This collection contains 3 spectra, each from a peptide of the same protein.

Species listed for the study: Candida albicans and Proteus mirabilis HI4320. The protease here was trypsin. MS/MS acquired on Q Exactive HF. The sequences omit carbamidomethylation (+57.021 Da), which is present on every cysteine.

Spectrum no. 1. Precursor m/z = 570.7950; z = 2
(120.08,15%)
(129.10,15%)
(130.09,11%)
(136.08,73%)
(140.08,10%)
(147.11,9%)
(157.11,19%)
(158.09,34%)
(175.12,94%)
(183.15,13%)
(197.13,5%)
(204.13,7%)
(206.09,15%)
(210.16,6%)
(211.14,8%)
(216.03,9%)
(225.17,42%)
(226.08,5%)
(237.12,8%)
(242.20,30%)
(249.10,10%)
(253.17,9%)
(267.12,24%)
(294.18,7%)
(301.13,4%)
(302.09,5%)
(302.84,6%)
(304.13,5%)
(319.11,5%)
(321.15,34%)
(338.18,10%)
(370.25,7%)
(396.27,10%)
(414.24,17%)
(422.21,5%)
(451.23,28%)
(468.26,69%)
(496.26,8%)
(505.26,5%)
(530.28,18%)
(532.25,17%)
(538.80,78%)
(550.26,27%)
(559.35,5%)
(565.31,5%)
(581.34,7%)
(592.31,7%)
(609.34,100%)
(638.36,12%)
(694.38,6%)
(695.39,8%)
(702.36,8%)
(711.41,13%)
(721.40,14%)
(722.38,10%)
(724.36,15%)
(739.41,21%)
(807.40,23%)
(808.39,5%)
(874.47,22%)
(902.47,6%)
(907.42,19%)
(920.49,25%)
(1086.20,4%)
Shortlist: {"RLM[Oxidation]DLGTYR": "99%"}
Matched peaks: immonium Y (136.08), y1-H2O (157.11), y1-NH3 (158.09), y1 (175.12), a2 (242.20), b2-NH3 (253.17), y2-NH3 (321.15), y2 (338.18), y3-NH3 (422.21), b4-CH4SO (468.26), y4 (496.26), b4 (532.25), prec-CH4SO^2 (538.80), b5-CH4SO (581.34), y5-NH3 (592.31), y5 (609.34), b6-CH4SO (638.36), b6 (702.36), y6 (724.36), b7-CH4SO (739.41), y7-CH4SO (807.40), b8-CH4SO (902.47), y8-CH4SO (920.49)

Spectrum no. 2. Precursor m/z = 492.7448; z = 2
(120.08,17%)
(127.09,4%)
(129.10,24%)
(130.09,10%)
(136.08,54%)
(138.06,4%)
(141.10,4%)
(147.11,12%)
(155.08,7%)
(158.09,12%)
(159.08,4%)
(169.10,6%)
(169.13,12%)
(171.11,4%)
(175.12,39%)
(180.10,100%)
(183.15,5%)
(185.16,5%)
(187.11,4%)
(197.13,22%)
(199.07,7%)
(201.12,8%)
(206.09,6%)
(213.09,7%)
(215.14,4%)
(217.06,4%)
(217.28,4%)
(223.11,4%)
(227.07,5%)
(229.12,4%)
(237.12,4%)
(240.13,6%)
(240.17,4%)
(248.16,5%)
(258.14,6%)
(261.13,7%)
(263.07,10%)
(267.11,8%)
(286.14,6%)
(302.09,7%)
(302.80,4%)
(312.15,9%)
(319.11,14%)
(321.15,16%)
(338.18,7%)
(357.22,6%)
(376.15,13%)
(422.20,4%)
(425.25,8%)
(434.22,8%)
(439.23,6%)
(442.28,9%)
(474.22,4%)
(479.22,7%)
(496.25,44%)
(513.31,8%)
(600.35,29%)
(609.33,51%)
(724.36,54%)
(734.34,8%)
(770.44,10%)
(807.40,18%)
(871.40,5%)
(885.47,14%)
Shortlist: {"LM[Oxidation]DLGTYR": "99%"}
Matched peaks: immonium Y (136.08), y1-NH3 (158.09), y1 (175.12), b2-CH4SO (197.13), b2 (261.13), DLG internal (286.14), b3-CH4SO (312.15), y2-NH3 (321.15), y2 (338.18), b3 (376.15), y3-NH3 (422.20), y3 (439.23), y4-NH3 (479.22), y4 (496.25), y5 (609.33), y6 (724.36), y7-CH4SO (807.40), y7 (871.40)

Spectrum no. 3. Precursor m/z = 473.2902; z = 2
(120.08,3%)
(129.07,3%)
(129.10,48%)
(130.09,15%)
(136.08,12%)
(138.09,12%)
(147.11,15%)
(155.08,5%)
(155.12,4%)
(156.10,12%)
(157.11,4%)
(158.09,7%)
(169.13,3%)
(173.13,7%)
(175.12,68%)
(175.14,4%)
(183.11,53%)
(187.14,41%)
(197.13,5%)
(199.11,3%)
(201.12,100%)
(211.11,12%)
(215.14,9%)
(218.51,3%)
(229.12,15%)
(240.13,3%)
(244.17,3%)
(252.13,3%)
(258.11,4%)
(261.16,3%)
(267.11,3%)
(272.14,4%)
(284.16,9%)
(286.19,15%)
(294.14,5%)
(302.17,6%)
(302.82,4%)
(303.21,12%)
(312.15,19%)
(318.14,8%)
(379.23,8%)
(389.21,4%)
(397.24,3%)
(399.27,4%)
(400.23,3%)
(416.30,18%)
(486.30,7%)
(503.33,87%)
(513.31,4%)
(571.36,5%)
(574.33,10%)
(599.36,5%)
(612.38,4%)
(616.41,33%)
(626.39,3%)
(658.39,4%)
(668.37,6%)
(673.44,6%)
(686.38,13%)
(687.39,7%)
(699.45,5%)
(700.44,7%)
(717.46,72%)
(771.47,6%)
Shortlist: {"EVTLSIKR": "99%"}
Matched peaks: y1-H2O (157.11), y1-NH3 (158.09), y1 (175.12), TL-CO internal (187.14), TL-H2O internal (197.13), a2 (201.12), b2-H2O (211.11), TL internal (215.14), b2 (229.12), y2-NH3 (286.19), a3 (302.17), y2 (303.21), b3-H2O (312.15), y3-NH3 (399.27), y3 (416.30), y4-NH3 (486.30), y4 (503.33), y5 (616.41), y6-H2O (699.45), y6-NH3 (700.44), y6 (717.46), b7 (771.47)

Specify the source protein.
Small ribosomal subunit protein uS13 (rpsM, B4F1K6, Proteus mirabilis).

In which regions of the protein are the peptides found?
EVTLSIKR (72-79), RLMDLGTYR (79-87), LMDLGTYR (80-87).

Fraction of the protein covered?
16 of the 118 residues, or 14%.